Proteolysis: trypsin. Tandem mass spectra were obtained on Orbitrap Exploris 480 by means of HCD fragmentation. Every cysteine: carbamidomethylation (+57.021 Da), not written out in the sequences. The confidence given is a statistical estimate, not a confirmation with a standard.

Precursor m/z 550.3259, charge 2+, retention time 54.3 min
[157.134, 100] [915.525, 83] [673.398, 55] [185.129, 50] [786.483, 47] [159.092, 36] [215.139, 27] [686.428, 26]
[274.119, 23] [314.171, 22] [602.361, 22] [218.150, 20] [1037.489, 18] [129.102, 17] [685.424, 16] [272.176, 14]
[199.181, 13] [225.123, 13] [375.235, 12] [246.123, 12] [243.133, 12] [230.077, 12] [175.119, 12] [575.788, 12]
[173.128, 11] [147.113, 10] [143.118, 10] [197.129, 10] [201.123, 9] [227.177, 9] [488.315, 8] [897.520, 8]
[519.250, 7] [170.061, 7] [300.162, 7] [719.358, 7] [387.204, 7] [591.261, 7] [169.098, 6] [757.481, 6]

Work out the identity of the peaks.
y1 +R (175.119) | y3 +SL (375.235) | y4 +L (488.315) | y5 +N (602.361) | y6 +A (673.398) | y7 +L (786.483) | y8 +E (915.525) | b2 +AI (185.129) | b3 +E (314.171) | y8-H2O (897.520) | a2 (157.134) | internal LS-CO (173.128) | internal LS (201.123) | internal IE-CO (215.139) | internal IE-H2O (225.123) | internal IE (243.133)

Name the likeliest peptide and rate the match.
AIELANLSLR
Conf.: 0.99

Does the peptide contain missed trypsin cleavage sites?
Count: 0.

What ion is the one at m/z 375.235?
Assignment for m/z 375.235: y3, i.e. the last 3 residues (SLR), charge 1+.